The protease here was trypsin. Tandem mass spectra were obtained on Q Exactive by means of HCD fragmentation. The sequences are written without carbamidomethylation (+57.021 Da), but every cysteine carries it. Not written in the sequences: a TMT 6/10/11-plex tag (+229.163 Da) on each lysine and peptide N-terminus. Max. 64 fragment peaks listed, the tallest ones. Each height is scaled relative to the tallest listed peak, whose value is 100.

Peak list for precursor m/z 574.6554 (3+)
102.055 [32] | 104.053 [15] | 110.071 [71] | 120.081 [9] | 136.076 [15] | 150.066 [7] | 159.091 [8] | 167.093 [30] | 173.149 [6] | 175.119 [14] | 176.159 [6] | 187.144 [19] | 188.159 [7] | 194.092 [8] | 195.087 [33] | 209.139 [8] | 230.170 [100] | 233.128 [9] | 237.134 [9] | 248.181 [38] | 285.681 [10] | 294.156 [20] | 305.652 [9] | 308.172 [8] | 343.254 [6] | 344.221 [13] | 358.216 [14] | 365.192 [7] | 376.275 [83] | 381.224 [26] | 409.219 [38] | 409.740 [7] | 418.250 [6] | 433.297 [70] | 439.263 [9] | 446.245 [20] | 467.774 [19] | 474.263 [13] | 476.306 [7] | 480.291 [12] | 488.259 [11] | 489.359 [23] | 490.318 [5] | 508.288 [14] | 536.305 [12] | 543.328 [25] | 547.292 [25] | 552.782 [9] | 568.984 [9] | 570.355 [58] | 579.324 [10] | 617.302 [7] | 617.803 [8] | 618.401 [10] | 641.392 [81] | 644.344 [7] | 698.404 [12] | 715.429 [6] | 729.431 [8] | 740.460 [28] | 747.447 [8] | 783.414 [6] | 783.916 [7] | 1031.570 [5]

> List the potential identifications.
{"RISEMEEELK": 0.99}

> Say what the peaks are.
230.170 (tag ion), 376.275 (y1), 102.055 (immonium E), 489.359 (y2), 104.053 (immonium M), 358.216 (b4(2+)), 698.404 (b4-NH3), 488.259 (b6(2+)), 618.401 (y3), 568.984 (parent-NH3(3+)), 552.782 (b7(2+)), 617.803 (b8(2+) iso1), 747.447 (y4), 729.431 (y4-H2O), 617.302 (b8(2+)), 715.429 (b4)